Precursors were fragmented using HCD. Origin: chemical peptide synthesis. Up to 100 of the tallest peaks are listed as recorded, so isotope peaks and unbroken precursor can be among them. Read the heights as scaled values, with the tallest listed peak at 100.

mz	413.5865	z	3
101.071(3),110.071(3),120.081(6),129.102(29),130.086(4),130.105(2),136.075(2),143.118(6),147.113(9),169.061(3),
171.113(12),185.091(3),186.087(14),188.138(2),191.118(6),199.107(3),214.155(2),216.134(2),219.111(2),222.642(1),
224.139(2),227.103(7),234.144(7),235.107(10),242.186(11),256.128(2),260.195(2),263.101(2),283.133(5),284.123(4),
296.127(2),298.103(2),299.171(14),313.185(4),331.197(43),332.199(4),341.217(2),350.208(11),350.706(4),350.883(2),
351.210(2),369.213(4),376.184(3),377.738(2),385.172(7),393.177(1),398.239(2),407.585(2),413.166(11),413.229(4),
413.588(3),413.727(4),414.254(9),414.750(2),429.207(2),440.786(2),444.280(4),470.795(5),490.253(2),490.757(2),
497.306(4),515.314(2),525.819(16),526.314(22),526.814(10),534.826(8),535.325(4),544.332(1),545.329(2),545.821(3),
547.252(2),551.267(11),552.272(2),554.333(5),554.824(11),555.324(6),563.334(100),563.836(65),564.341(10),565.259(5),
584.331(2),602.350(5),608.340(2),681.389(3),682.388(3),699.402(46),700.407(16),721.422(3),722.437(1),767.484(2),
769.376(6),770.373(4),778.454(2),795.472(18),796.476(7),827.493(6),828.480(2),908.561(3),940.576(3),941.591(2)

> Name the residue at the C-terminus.
Lysine [K].

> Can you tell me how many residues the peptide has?
Residues: 12.

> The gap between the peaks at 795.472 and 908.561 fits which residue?
Observed 113.089, residue mass 113.084, matched to leucine or isoleucine (L/I).

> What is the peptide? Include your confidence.
#1 LGQLKPSALPSK (almost certain, 99%)

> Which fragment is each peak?
y11++	563.334
y11++ isotope	563.836
y7	699.402
y3	331.197
y1-H2O	129.102
y10-NH3++	526.314
b8	795.472
y10-H2O++	525.819
y7 isotope	700.407
GQ internal	186.087
b3	299.171
b2	171.113
y11-NH3++	554.824
LK internal	242.186
y7++	350.208
y10-NH3++ isotope	526.814
y11++ 2nd isotope	564.341
y1	147.113
y10++	534.826
y2	234.144
b8 isotope	796.476
a2	143.118
y8	827.493
y11-NH3++ isotope	555.324
y11-H2O++	554.333
y6	602.350
y9++	470.795
y4	444.280
y3 isotope	332.199
y1-NH3	130.086
y5-H2O	497.306
y3-H2O	313.185
y10++ isotope	535.325
PSAL internal	369.213
y7++ isotope	350.706
imm. Q	101.071
y7-H2O	681.389
prec+++	413.588
PS internal	185.091
y9	940.576
y7-H2O isotope	682.388
b9	908.561
PSA internal	256.128
y7++ 2nd isotope	351.210
y5	515.314
b8++	398.239
y2-H2O	216.134
prec-H2O+++	407.585
y1-H2O isotope	130.105
y4++	222.642

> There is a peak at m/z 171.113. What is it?
The annotation at m/z 171.113 is b2, which stands for the first 2 residues (LG), charge 1+.

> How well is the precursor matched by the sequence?
The calculated m/z comes out at 413.5871, for an error of -1.4 ppm.